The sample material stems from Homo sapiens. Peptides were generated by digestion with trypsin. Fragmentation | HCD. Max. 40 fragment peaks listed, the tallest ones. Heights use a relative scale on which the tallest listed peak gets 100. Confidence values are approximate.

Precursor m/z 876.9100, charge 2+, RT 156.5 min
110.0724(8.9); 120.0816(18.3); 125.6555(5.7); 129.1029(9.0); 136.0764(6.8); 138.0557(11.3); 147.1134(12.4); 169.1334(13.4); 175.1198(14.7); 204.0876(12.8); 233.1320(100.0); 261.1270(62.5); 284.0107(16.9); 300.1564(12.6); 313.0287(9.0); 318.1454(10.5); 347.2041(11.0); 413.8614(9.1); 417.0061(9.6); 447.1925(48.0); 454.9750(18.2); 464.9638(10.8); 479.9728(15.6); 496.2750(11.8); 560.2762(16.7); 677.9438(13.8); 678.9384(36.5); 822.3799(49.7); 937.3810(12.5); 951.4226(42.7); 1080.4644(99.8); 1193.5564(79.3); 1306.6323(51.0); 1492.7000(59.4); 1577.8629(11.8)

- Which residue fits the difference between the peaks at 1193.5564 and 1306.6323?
  Between the peaks lies a gap of 113.0759, matching leucine or isoleucine (L/I), for which the residue mass is 113.0841.

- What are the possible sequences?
  - M[Oxidation]LGELLEESQMEATR (prob. 99%)

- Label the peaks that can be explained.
  y1 at 175.1198; a2 at 233.1320; b2 at 261.1270; internal LGE at 300.1564; b3 at 318.1454; y3 at 347.2041; b4 at 447.1925; b5-CH4SO at 496.2750; b5 at 560.2762; y7 at 822.3799; y8 at 951.4226; y9 at 1080.4644; y10 at 1193.5564; y11 at 1306.6323; y13 at 1492.7000

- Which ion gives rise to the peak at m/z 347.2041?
  Assignment for m/z 347.2041: y3, i.e. the last 3 residues (ATR), charge 1+.

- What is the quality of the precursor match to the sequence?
  The expected m/z is 876.9108, making the error -0.9 ppm.